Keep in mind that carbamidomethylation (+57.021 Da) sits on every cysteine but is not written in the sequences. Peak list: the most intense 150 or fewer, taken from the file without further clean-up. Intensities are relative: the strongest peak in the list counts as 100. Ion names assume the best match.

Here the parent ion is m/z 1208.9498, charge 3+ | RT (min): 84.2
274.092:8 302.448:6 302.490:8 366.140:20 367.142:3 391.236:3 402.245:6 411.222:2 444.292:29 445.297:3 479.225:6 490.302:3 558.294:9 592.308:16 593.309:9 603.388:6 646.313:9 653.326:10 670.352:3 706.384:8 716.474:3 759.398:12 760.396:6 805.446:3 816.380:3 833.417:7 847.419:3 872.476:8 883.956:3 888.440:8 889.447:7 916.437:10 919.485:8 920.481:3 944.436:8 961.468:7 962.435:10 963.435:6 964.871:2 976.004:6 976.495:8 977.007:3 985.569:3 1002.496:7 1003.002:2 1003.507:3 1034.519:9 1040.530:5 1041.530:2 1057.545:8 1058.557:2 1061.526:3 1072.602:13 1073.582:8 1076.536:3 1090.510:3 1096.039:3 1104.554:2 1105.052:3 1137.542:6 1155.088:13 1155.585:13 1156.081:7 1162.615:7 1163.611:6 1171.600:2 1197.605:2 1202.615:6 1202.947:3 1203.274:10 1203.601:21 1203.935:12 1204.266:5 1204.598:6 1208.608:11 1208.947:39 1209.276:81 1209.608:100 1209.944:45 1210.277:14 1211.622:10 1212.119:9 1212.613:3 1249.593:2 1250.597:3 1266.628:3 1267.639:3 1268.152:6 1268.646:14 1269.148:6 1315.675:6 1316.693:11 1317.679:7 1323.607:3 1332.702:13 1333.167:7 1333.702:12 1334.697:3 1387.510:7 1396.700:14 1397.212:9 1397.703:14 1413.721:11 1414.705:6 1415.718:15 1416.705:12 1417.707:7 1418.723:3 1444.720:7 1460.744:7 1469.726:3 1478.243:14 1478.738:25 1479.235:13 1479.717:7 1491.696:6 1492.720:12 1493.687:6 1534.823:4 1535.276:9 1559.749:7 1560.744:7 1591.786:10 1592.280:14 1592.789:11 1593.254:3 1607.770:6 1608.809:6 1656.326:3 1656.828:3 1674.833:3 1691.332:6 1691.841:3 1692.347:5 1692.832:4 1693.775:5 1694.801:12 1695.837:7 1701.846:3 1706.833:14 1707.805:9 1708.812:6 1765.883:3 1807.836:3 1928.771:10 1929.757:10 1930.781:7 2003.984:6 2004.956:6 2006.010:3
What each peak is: y4 (444.29), y6 (706.38), y7 (805.45), y8 (919.49), y9 (1034.52), y10 (1162.62), y12 (1332.70), y16 (1765.88), y18^2 (976.00), y19^2 (1040.53), y20^2 (1104.55), y21^2 (1155.09), y22^2 (1211.62), y23^2 (1268.15), y25^2 (1396.70), y26^2 (1478.24), y28^2 (1591.79), y30^2 (1691.33), b6 (670.35), b7 (833.42), b8 (961.47), b9 (1090.51), b11 (1316.69), b14 (1674.83), y12-NH3 (1315.68), y20-NH3^2 (1096.04), y22-H2O^2 (1202.62), y26-NH3^2 (1469.73), b6-NH3 (653.33), b7-NH3 (816.38), b8-NH3 (944.44), prec-NH3^3 (1203.27), prec^3 (1208.95), y4 M+1 (445.30), y8 M+1 (920.48), y20^2 M+1 (1105.05), y21^2 M+1 (1155.59), y21^2 M+2 (1156.08), y10 M+1 (1163.61), prec-NH3^3 M+1 (1203.60), prec-NH3^3 M+2 (1203.94), prec-NH3^3 M+3 (1204.27), prec^3 M+1 (1209.28), prec^3 M+2 (1209.61), prec^3 M+3 (1209.94), y22^2 M+1 (1212.12), y22^2 M+2 (1212.61), y23^2 M+1 (1268.65), y23^2 M+2 (1269.15), y12 M+1 (1333.70), y12 M+2 (1334.70), y25^2 M+1 (1397.21), y25^2 M+2 (1397.70), y26^2 M+1 (1478.74), y26^2 M+2 (1479.24), y28^2 M+1 (1592.28), y28^2 M+2 (1592.79), y30^2 M+1 (1691.84), y30^2 M+2 (1692.35)
Plausible peptides:
1. DKAQNLYQELLTQEGQASFQGLKDNVFDGLVR	99%
PTMs: none
Elemental formula: C159H250N44O53
Calculated mass: 3623.8220 Da
Mass error: +1.5 ppm
Intensity explained: 55%
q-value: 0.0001
Protein match: Apolipoprotein B-100 (APOB, P04114)
Residues: 4146-4177
Species: Homo sapiens
Observed mass: 3623.828 Da
Residues whose order the peaks leave open: D1-K2, A3-Q4, N5-L6, G15-Q16, A17-Q20, G21-L22, F27-D28, G29-R32

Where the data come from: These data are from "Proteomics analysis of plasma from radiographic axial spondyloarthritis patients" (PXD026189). The sample originates from Homo sapiens. Experimental condition: material: depleted plasma; treatment: adalimumab; clinical group: axial spondyloarthritis, responder. Digestion was done with trypsin. Acquired on Q Exactive HF.